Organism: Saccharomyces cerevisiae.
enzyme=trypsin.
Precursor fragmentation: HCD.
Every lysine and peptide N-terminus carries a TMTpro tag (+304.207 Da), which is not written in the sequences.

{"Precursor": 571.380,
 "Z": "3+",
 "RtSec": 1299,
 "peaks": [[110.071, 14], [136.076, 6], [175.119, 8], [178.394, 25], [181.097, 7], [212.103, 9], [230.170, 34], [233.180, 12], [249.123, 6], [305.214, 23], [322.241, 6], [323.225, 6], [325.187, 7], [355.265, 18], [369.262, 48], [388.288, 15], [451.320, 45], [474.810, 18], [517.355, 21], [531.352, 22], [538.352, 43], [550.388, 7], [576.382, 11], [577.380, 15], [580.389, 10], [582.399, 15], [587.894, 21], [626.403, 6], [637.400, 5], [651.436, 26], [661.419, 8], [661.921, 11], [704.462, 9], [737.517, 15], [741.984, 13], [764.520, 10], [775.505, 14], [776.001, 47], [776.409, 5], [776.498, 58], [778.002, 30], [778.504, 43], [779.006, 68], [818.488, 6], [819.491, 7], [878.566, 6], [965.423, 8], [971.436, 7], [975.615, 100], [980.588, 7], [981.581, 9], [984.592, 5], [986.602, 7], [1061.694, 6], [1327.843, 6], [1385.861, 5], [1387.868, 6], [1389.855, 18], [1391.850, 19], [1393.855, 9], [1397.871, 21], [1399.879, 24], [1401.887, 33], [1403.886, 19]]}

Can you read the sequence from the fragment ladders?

Converting the precursor at m/z 571.380 (3+) to neutral mass gives 1711.118 Da.

Here is the y series, read from the C-terminus and starting from water plus a proton (19.018):
y1 451.320: +432.302 = K(+304.21)
y2 538.352: +87.032 = S
y3 651.436: +113.084 = L/I
y4 764.520: +113.084 = L/I
y5 878.566: +114.046 = N
y6 975.615: +97.049 = P
Gap between the last y ion and the whole peptide (MH+): 736.51 = K(+304.21) with the terminal +304.21

b ions in order from the N-terminus, measured from a proton (1.007):
b1 737.517: +736.510 = K(+304.21) with the terminal +304.21
b ion 1061.694: +324.177 = an open gap
MH+ - H2O - last b ion: 632.42 = an open gap

The peptide matched here is KPNILSK; its mass is calculated as 1711.118 Da. The mass differences alone cannot distinguish L from I.

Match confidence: almost certain, 99%
Fragment assignments:
y1	451.32
y2	538.35
y3	651.44
y4	764.52
y5	878.57
y6	975.62
b1	737.52
b1++	369.26
b3++	474.81
b4	1061.69
b4++	531.35
b5++	587.89
internal-PNI	325.19
intact tag	305.21